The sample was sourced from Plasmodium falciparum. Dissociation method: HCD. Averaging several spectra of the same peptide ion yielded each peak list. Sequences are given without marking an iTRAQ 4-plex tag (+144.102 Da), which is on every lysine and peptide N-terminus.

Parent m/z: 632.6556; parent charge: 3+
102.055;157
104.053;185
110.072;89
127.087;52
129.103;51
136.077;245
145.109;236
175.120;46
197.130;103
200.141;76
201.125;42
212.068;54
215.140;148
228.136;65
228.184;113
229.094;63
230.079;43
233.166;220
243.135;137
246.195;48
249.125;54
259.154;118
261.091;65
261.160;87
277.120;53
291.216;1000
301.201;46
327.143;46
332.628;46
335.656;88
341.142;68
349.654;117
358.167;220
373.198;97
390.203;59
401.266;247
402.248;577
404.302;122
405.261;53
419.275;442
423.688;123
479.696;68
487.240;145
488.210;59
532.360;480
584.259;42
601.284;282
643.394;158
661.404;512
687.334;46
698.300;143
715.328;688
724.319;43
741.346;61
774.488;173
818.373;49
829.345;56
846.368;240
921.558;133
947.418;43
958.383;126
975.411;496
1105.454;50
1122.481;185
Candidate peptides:
1. NNNNNMEFIEIQK, probability 0.99
PTMs: only the fixed ones | Cleavages seen: 12 of 12
Ion assignments: 291.216 is y1, 419.275 is y2, 532.360 is y3, 661.404 is y4, 774.488 is y5, 921.558 is y6, 259.154 is b1, 373.198 is b2, 487.240 is b3, 601.284 is b4, 715.328 is b5, 846.368 is b6, 975.411 is b7, 1122.481 is b8, 401.266 is y2-H2O, 402.248 is y2-NH3, 643.394 is y4-H2O, 584.259 is b4-NH3, 698.300 is b5-NH3, 829.345 is b6-NH3, 958.383 is b7-NH3, 1105.454 is b8-NH3, 687.334 is a5, 818.373 is a6, 947.418 is a7, 215.140 is internal IE-CO, 229.094 is internal NN, 233.166 is internal FI-CO, 243.135 is internal IE, 249.125 is internal EF-CO, 261.091 is internal ME, 261.160 is internal FI, 277.120 is internal EF, 390.203 is internal EFI, 102.055 is immonium E, 104.053 is immonium M, 145.109 is cleaved tag